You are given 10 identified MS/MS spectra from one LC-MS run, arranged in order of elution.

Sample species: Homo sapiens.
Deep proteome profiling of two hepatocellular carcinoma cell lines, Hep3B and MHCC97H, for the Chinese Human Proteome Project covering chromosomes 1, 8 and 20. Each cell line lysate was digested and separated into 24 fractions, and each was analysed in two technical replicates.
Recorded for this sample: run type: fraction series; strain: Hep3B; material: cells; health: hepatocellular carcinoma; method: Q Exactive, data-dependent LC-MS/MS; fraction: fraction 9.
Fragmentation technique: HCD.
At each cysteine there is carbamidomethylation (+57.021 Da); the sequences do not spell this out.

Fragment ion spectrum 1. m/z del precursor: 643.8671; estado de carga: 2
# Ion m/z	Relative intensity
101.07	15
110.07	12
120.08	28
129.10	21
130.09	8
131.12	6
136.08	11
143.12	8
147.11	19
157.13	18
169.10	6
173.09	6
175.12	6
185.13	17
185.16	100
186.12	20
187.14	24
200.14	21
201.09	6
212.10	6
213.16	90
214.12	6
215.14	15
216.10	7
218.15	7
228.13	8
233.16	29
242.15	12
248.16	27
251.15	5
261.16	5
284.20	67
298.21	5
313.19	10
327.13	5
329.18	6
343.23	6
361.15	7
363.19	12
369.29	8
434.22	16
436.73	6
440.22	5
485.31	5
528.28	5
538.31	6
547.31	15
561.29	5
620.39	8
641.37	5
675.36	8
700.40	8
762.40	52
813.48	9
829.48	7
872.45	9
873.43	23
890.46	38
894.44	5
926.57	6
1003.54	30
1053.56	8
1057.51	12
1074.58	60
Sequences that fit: {"VLALQSQLADTK": "99%"}
Fragment annotation: [(101.07, "imm Q"), (129.10, "y1-H2O"), (130.09, "y1-NH3"), (147.11, "y1"), (157.13, "int LA-CO"), (185.13, "int LA"), (185.16, "a2"), (213.16, "b2"), (216.10, "int QS"), (242.15, "int LQ"), (248.16, "y2"), (284.20, "b3"), (298.21, "int LAL"), (313.19, "int ALQ"), (329.18, "y6-H2O^2"), (363.19, "y3"), (434.22, "y4"), (436.73, "y8-H2O^2"), (547.31, "y5"), (675.36, "y6"), (762.40, "y7"), (872.45, "y8-H2O"), (873.43, "y8-NH3"), (890.46, "y8"), (1003.54, "y9"), (1074.58, "y10")]

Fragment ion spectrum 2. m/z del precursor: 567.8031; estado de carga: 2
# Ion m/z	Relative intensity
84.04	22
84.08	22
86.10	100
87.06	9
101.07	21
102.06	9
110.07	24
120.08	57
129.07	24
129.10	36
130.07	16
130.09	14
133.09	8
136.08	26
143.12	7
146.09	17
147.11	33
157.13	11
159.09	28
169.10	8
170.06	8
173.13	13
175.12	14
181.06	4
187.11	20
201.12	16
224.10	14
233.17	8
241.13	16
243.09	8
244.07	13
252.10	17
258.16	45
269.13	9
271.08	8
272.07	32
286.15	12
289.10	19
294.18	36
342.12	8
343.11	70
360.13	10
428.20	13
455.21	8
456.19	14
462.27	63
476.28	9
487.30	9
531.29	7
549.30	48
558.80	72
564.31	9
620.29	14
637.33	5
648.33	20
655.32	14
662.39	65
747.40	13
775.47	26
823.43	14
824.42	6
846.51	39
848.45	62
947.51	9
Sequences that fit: {"QCAILSPAFK": "99%"}
Fragment annotation: [(84.04, "imm Q-NH3"), (84.08, "imm K-NH3"), (86.10, "imm L/I"), (101.07, "a1"), (120.08, "imm F"), (129.10, "y1-H2O"), (130.09, "y1-NH3"), (147.11, "y1"), (169.10, "int PA"), (173.13, "int LS-CO"), (201.12, "int LS"), (271.08, "b2-H2O"), (272.07, "b2-NH3"), (289.10, "b2"), (294.18, "y2"), (342.12, "b3-H2O"), (343.11, "b3-NH3"), (360.13, "b3"), (455.21, "b4-H2O"), (456.19, "b4-NH3"), (462.27, "y4"), (531.29, "y5-H2O"), (549.30, "y5"), (558.80, "p-H2O^2"), (655.32, "b6-H2O"), (662.39, "y6"), (775.47, "y7"), (846.51, "y8")]

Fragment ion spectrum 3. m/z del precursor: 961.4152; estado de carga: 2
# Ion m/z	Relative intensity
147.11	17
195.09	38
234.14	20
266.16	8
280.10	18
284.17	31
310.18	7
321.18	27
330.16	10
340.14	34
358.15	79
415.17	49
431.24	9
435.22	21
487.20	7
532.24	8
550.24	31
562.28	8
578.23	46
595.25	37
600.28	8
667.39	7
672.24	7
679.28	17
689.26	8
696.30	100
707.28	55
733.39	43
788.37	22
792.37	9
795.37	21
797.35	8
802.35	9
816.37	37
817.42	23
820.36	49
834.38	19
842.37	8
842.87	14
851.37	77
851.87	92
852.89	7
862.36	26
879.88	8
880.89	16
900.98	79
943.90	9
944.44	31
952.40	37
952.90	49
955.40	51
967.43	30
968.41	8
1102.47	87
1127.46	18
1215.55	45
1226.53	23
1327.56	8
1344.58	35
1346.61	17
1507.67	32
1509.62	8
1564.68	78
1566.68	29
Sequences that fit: {"YGHGYEIFCVTCNSSK": "99%"}
Fragment annotation: [(147.11, "y1"), (195.09, "int GH"), (234.14, "y2"), (321.18, "y3"), (330.16, "a3"), (340.14, "b3-H2O"), (358.15, "b3"), (415.17, "b4"), (435.22, "y4"), (487.20, "int HGYE"), (550.24, "a5"), (578.23, "b5"), (595.25, "y5"), (679.28, "a6"), (689.26, "b6-H2O"), (696.30, "y6"), (707.28, "b6"), (792.37, "a7"), (795.37, "y7"), (802.35, "b7-H2O"), (820.36, "b7"), (842.37, "y14-H2O^2"), (842.87, "y14-H2O^2+i"), (851.37, "y14^2"), (851.87, "y14^2+i"), (879.88, "y15^2"), (952.90, "p-NH3^2"), (955.40, "y8"), (967.43, "b8"), (1102.47, "y9"), (1127.46, "b9"), (1215.55, "y10"), (1226.53, "b10"), (1344.58, "y11"), (1507.67, "y12"), (1564.68, "y13")]

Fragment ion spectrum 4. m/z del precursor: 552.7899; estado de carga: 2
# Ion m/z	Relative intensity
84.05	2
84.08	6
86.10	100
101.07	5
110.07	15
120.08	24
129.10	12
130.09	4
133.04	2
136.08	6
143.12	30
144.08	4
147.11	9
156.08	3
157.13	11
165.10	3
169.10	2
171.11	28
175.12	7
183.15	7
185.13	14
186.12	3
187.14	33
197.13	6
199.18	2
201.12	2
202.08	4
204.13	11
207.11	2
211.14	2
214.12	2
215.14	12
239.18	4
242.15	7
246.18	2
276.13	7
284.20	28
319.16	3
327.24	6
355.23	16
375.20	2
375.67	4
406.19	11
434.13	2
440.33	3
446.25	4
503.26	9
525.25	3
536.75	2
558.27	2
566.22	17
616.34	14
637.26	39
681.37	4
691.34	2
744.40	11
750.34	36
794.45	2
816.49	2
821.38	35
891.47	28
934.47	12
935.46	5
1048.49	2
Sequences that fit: {"GLLALACSDGK": "99%"}
Fragment annotation: [(84.08, "imm K-NH3"), (86.10, "imm L/I"), (129.10, "y1-H2O"), (130.09, "y1-NH3"), (133.04, "imm C(cam)"), (143.12, "a2"), (147.11, "y1"), (157.13, "int LA-CO"), (171.11, "b2"), (185.13, "int LA"), (186.12, "y2-H2O"), (204.13, "y2"), (284.20, "b3"), (319.16, "y3"), (327.24, "a4"), (355.23, "b4"), (375.67, "y7^2"), (406.19, "y4"), (434.13, "int ACSD"), (566.22, "y5"), (637.26, "y6"), (750.34, "y7"), (821.38, "y8"), (934.47, "y9")]

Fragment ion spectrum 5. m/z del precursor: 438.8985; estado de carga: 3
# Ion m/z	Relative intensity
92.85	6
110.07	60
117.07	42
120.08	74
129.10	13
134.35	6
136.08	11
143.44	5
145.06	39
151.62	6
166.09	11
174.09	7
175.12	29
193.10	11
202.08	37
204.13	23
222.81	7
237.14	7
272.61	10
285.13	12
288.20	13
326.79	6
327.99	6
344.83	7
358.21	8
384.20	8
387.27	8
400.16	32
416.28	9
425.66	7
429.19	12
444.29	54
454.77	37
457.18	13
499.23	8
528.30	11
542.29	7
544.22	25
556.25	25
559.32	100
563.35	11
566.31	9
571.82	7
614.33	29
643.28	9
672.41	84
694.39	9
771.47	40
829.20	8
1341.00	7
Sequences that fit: {"SGDFHVIN(deam)GVLR": "99%"}
Fragment annotation: [(110.07, "imm H"), (117.07, "a2"), (120.08, "imm F"), (145.06, "b2"), (175.12, "y1"), (237.14, "int HV"), (272.61, "b5^2"), (285.13, "int FH"), (288.20, "y2"), (384.20, "int FHV"), (387.27, "y3"), (400.16, "int DFH"), (444.29, "y4"), (454.77, "y8^2"), (457.18, "int GDFH"), (499.23, "int DFHV"), (528.30, "y9^2"), (542.29, "y5-NH3"), (544.22, "b5"), (559.32, "y5"), (614.33, "y11^2"), (643.28, "b6"), (672.41, "y6"), (771.47, "y7")]

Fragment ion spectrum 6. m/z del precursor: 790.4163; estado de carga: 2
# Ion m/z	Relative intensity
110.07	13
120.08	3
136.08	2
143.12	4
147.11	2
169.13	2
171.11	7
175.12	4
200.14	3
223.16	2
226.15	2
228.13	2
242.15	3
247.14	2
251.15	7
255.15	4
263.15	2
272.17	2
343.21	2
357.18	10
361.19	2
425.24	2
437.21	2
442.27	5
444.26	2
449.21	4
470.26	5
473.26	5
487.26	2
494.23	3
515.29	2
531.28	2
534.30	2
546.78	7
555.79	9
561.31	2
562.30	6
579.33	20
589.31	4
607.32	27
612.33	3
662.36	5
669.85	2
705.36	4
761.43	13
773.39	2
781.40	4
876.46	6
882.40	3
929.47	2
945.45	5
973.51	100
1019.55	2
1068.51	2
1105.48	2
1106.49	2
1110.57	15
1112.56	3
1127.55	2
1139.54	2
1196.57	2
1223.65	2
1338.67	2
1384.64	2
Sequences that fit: {"GLADLHPDVFATAPR": "99%"}
Fragment annotation: [(110.07, "imm H"), (120.08, "imm F"), (143.12, "a2"), (171.11, "b2"), (175.12, "y1"), (223.16, "int LH-CO"), (242.15, "b3"), (247.14, "int VF"), (251.15, "int LH"), (255.15, "y2-NH3"), (272.17, "y2"), (343.21, "y3"), (357.18, "b4"), (437.21, "int ADLH"), (442.27, "a5"), (444.26, "y4"), (449.21, "int HPDV"), (470.26, "b5"), (487.26, "y9^2"), (515.29, "y5"), (546.78, "y10-H2O^2"), (555.79, "y10^2"), (579.33, "a6"), (589.31, "b6-H2O"), (607.32, "b6"), (612.33, "y11^2"), (662.36, "y6"), (669.85, "y12^2"), (705.36, "y13^2"), (761.43, "y7"), (876.46, "y8"), (973.51, "y9"), (1110.57, "y10"), (1223.65, "y11"), (1338.67, "y12")]

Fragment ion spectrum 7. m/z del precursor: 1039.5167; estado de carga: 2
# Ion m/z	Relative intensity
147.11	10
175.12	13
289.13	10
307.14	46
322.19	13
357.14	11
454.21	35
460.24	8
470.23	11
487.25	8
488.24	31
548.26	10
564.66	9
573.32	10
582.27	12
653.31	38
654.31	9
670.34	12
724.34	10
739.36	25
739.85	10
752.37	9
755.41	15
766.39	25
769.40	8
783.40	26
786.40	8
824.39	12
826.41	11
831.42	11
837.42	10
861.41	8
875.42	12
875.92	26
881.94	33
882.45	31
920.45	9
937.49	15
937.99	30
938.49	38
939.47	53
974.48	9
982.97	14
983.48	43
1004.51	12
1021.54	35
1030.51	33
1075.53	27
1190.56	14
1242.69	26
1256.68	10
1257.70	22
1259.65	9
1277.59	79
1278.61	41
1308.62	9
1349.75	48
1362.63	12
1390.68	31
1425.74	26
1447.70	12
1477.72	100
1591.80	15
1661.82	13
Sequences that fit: {"ISN(deam)TAISISDHTALAQFCK": "99%"}
Fragment annotation: [(147.11, "y1"), (289.13, "y2-H2O"), (307.14, "y2"), (454.21, "y3"), (460.24, "a5"), (470.23, "b5-H2O"), (488.24, "b5"), (582.27, "y4"), (653.31, "y5"), (670.34, "b7-H2O"), (739.36, "y13^2"), (766.39, "y6"), (831.42, "y15^2"), (837.42, "y7"), (881.94, "y16^2"), (920.45, "y8-H2O"), (938.49, "y8"), (939.47, "y17^2"), (974.48, "y18-NH3^2"), (982.97, "y18^2"), (1030.51, "p-H2O^2"), (1075.53, "y9"), (1190.56, "y10"), (1277.59, "y11"), (1390.68, "y12"), (1425.74, "b14"), (1477.72, "y13"), (1661.82, "y15")]

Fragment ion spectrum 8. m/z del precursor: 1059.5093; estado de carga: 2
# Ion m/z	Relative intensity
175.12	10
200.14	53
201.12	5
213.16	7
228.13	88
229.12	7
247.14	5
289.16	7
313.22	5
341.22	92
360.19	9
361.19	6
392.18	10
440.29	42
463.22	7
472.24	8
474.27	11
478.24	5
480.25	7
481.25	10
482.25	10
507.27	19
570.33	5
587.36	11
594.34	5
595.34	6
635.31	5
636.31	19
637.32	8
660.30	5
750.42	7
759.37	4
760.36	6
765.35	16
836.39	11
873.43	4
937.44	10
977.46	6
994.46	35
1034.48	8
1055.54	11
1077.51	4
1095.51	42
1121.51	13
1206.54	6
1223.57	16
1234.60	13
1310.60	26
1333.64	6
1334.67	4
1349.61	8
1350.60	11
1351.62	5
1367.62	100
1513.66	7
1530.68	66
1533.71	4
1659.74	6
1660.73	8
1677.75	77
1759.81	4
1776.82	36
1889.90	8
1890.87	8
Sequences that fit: {"NIIVFYGSQTGTAEEFANR via the M+1 peak": "90%"}
Fragment annotation: [(175.12, "y1"), (200.14, "a2"), (213.16, "int IV"), (228.13, "b2"), (247.14, "int VF"), (289.16, "y2"), (313.22, "a3"), (341.22, "b3"), (440.29, "b4"), (507.27, "y4"), (570.33, "b5-NH3"), (587.36, "b5"), (636.31, "y5"), (750.42, "b6"), (765.35, "y6"), (836.39, "y7"), (937.44, "y8"), (994.46, "y9"), (1095.51, "y10"), (1206.54, "y11-NH3"), (1223.57, "y11"), (1310.60, "y12"), (1334.67, "b13-H2O"), (1349.61, "y13-H2O"), (1350.60, "y13-NH3"), (1367.62, "y13"), (1513.66, "y14-NH3"), (1530.68, "y14"), (1659.74, "y15-H2O"), (1660.73, "y15-NH3"), (1677.75, "y15"), (1776.82, "y16"), (1889.90, "y17")]

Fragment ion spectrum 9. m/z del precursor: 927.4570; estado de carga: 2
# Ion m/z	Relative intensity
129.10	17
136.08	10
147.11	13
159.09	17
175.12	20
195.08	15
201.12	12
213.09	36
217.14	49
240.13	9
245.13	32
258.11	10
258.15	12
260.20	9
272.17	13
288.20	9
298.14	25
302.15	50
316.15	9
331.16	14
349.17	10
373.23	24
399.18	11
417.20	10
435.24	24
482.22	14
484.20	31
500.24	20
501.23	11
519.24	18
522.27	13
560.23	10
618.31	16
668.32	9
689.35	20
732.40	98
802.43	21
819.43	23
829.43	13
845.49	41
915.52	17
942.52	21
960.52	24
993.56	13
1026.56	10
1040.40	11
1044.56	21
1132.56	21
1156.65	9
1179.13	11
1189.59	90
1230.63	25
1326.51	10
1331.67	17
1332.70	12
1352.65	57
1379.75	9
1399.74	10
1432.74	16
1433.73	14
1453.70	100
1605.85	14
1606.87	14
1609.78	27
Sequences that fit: {"MIGVTYGGDDIPLSPYR": "99%"}
Fragment annotation: [(136.08, "imm Y"), (175.12, "y1"), (201.12, "int VT"), (217.14, "a2"), (240.13, "int GVT-H2O"), (245.13, "b2"), (258.15, "int GVT"), (302.15, "b3"), (435.24, "y3"), (522.27, "y4"), (668.32, "y12-NH3^2"), (732.40, "y6"), (845.49, "y7"), (960.52, "y8"), (1132.56, "y10"), (1189.59, "y11"), (1352.65, "y12"), (1453.70, "y13"), (1609.78, "y15")]

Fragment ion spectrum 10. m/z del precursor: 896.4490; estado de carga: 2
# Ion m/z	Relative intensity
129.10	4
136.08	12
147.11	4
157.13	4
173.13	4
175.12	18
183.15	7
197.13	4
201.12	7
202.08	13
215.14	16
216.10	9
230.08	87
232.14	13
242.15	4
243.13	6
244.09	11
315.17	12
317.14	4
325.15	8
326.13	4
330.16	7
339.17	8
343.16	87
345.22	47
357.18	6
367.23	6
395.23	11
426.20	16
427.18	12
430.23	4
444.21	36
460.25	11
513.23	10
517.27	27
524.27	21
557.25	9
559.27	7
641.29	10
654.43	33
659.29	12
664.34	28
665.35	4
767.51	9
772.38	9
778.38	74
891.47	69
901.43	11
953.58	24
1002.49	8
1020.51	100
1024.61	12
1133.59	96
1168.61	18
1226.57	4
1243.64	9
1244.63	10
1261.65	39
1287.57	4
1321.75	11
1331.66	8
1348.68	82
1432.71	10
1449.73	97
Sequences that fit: {"NDITSQLEINFGDLGR": "99%"}
Fragment annotation: [(175.12, "y1"), (197.13, "int IT-H2O"), (202.08, "a2"), (215.14, "int IT"), (216.10, "int SQ"), (230.08, "b2"), (232.14, "y2"), (242.15, "int QL"), (243.13, "int LE"), (315.17, "a3"), (317.14, "int TSQ"), (325.15, "b3-H2O"), (326.13, "b3-NH3"), (330.16, "int DIT"), (339.17, "int EIN-H2O"), (343.16, "b3"), (345.22, "y3"), (357.18, "int EIN"), (426.20, "b4-H2O"), (427.18, "b4-NH3"), (430.23, "int ITSQ"), (444.21, "b4"), (460.25, "y4"), (513.23, "b5-H2O"), (517.27, "y5"), (641.29, "b6-H2O"), (664.34, "y6"), (772.38, "b7"), (778.38, "y7"), (891.47, "y8"), (901.43, "b8"), (1002.49, "y9-H2O"), (1020.51, "y9"), (1133.59, "y10"), (1243.64, "y11-H2O"), (1244.63, "y11-NH3"), (1261.65, "y11"), (1331.66, "y12-NH3"), (1348.68, "y12"), (1432.71, "y13-NH3"), (1449.73, "y13")]